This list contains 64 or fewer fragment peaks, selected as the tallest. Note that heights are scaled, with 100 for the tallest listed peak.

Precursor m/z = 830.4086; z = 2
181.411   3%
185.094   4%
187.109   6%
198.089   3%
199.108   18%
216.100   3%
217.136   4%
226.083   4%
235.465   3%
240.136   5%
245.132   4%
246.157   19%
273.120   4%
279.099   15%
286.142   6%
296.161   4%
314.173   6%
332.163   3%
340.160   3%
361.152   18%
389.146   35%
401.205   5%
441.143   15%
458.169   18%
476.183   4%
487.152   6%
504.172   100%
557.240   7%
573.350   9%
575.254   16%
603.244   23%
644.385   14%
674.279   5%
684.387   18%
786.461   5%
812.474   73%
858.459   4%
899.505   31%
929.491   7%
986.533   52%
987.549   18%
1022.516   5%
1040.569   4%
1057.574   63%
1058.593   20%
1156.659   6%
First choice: [Gln->pyro-Glu]-QNYDVASSPAAAAQRK [very high, 99%]
Modifications: cyclisation to pyroglutamate on the N-terminus | Chemical formula: C70H110N22O25 | Mass error: +0.8 ppm | Protein's organism: Leishmania mexicana
What each peak is: y5 (573.350), y6 (644.385), y8 (812.474), y9 (899.505), y10 (986.533), y11 (1057.574), y12 (1156.659), b2 (226.083), b3 (389.146), b4 (504.172), b5 (603.244), b6 (674.279), b4-NH3 (487.152), a2 (198.089), a3 (361.152), SP internal (185.094), PAA internal (240.136), YD internal (279.099), DVA internal (286.142)

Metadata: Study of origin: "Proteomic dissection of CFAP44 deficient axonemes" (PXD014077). Biological source: Leishmania mexicana MHOM/GT/2001/U1103. Sample conditions: strain: MHOM/GT/2001/U1103 Cas9 T7; material: flagellar skeletons (axonemes) of promastigotes; genotype: parental (Cas9 T7); extract: detergent- and salt-insoluble flagellar skeleton fraction. The proteins underwent trypsin digestion. Instrument: Q Exactive, HCD.